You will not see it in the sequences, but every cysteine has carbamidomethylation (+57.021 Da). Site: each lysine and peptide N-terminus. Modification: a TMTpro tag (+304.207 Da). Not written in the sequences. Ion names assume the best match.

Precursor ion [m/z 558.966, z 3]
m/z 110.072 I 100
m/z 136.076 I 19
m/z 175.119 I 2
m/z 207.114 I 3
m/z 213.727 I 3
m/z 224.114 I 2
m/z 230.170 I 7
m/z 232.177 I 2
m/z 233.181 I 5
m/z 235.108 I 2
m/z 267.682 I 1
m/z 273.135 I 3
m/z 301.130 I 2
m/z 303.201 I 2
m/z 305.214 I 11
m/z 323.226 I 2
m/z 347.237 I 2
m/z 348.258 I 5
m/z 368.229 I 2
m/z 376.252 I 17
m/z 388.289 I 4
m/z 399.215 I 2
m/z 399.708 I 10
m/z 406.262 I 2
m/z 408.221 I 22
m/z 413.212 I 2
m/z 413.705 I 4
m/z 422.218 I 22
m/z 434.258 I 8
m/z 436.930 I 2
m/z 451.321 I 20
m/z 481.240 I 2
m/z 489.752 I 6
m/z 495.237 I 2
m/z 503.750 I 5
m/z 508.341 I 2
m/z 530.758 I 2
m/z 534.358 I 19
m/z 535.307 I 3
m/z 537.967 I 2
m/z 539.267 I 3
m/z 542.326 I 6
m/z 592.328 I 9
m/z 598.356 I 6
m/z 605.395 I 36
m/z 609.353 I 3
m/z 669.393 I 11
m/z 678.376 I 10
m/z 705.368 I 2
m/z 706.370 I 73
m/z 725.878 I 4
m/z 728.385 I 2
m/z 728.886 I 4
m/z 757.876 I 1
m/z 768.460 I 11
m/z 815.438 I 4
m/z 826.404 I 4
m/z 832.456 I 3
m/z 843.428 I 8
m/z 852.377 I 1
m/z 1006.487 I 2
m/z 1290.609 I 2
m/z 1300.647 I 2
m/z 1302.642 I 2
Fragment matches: 451.321 y1 +K, 598.356 y2 +M[+15.9949], 669.393 y3 +A, 832.456 y4 +Y, 434.258 b1 +E, 535.307 b2 +T, 592.328 b3 +G, 706.370 b4 +N, 843.428 b5 +H, 422.218 b5^2, 1006.487 b6 +Y, 503.750 b6^2, 539.267 b7^2 +A, 534.358 y2-CH4SO, 605.395 y3-CH4SO, 768.460 y4-CH4SO, 815.438 y4-NH3, 408.221 y4-NH3^2, 826.404 b5-NH3, 413.212 b5-H2O^2, 413.705 b5-NH3^2, 495.237 b6-NH3^2, 530.758 b7-NH3^2, 406.262 a1, 678.376 a4, 207.114 internal YA-CO, 235.108 internal YA, 273.135 internal HY-CO, 301.130 internal HY, 110.072 immonium H, 136.076 immonium Y, 305.214 whole tag
Possible sequences: {"ETGNHYAM[+15.9949]K": "almost certain"}
Modified residues: oxidation on M8 | Chemical formula: C60[13C]14H117N15[15N]4O22S | Monoisotopic mass: 1673.8692 Da | Share of listed intensity explained: 80% | Observed mass: 1673.876 Da

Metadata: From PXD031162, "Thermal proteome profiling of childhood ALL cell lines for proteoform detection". Sample source (organism): Homo sapiens. Conditions of this sample: material: cells; health: childhood B cell precursor acute lymphoblastic leukemia; extract: soluble protein after heat treatment; fraction: 55. Enzyme used for proteolysis: trypsin. Fragment spectra were generated by HCD and measured on Q Exactive HF.